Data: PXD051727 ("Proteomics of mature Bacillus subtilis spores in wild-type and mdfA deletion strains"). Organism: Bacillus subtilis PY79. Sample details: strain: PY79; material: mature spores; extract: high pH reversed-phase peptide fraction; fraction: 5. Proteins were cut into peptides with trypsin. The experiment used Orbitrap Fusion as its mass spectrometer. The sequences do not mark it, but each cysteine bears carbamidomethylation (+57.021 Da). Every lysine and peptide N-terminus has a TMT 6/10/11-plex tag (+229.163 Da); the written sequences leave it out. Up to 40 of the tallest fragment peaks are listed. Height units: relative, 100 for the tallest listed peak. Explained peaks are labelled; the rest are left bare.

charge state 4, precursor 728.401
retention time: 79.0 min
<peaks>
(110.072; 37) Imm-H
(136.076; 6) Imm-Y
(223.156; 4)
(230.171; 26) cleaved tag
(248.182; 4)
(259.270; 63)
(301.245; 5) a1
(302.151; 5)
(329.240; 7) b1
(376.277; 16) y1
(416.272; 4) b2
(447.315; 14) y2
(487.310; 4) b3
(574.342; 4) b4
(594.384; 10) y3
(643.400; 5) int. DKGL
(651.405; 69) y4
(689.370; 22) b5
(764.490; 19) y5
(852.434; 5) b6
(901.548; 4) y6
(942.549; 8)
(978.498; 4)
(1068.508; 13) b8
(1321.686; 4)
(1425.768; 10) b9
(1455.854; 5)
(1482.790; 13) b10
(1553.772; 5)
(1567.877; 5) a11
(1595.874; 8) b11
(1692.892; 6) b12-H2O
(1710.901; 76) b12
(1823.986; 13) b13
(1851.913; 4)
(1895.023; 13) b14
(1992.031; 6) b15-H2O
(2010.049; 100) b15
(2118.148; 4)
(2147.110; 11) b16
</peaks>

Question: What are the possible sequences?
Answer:
- VSASDYTDKGLDIADHIGFAK (high, 99%)

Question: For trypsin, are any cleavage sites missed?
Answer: 1 (after K9).

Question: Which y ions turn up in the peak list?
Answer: y1, y2, y3, y4, y5 and y6.